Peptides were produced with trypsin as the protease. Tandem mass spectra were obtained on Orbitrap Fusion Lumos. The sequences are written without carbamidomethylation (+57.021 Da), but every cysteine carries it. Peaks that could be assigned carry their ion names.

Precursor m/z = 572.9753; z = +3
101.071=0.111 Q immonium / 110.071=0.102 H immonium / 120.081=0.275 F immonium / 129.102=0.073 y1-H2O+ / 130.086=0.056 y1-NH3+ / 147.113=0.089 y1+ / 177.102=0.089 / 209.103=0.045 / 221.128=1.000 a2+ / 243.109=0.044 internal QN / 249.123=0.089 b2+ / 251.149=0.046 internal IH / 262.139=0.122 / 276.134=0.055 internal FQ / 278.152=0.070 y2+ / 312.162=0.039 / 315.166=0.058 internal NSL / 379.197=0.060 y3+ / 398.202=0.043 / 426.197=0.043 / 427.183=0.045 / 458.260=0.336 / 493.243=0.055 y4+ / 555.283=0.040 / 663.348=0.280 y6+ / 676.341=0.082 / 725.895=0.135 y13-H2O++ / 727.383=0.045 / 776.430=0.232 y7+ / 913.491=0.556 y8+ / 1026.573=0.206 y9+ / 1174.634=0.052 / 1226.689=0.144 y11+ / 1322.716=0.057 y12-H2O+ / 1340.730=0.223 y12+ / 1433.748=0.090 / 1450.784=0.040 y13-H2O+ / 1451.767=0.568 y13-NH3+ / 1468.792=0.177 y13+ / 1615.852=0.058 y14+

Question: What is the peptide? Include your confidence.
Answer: TFQNSLIHLGLNTMK
Conf.: 99%

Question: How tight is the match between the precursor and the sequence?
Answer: A theoretical m/z of 572.9749 puts the error at +0.7 ppm.

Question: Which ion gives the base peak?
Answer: The annotation at m/z 221.128 is a2+, which stands for the first 2 residues (TF), charge 1+, minus CO.